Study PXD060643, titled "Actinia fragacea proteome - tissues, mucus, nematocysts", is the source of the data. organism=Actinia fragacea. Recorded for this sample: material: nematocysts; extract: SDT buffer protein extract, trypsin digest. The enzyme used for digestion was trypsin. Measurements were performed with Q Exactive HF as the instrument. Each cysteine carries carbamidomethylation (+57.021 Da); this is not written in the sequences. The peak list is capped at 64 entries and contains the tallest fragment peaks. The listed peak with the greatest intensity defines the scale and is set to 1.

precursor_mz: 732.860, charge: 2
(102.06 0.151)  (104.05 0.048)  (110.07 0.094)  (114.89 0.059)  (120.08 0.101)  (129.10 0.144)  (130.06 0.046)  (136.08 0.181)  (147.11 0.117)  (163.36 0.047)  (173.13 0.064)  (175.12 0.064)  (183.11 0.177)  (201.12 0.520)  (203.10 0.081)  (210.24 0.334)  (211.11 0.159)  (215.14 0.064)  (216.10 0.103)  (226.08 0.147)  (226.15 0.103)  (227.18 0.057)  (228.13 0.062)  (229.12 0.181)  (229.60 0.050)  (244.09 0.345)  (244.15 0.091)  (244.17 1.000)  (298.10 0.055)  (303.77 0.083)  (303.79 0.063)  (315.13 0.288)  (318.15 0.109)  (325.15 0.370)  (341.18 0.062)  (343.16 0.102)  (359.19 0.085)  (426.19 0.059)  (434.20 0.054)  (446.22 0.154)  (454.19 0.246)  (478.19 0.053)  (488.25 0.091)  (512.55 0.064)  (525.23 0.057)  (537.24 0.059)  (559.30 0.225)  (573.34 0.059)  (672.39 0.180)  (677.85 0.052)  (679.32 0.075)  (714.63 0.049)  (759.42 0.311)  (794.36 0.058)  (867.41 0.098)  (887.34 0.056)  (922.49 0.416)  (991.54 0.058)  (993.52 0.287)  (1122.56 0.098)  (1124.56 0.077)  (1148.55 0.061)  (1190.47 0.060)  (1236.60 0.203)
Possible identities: {"EVNEAYSILSDPK": "90%"}
PTMs: none; Explained intensity: 71%; Order taken from the database: E1-V2
Identified fragments: 102.06 = a1, 129.10 = y1-H2O, 136.08 = Imm-Y, 147.11 = y1, 201.12 = a2, 211.11 = b2-H2O, 216.10 = int(NE-CO), 226.08 = int(NE-H2O), 226.15 = y2-H2O, 227.18 = int(IL), 229.12 = b2, 244.09 = int(NE), 244.17 = y2, 315.13 = int(NEA), 325.15 = b3-H2O, 341.18 = y3-H2O, 343.16 = b3, 359.19 = y3, 446.22 = y4, 454.19 = b4-H2O, 478.19 = int(NEAY), 488.25 = y9-H2O++, 525.23 = b5-H2O, 559.30 = y5, 672.39 = y6, 759.42 = y7, 922.49 = y8, 993.52 = y9, 1122.56 = y10, 1236.60 = y11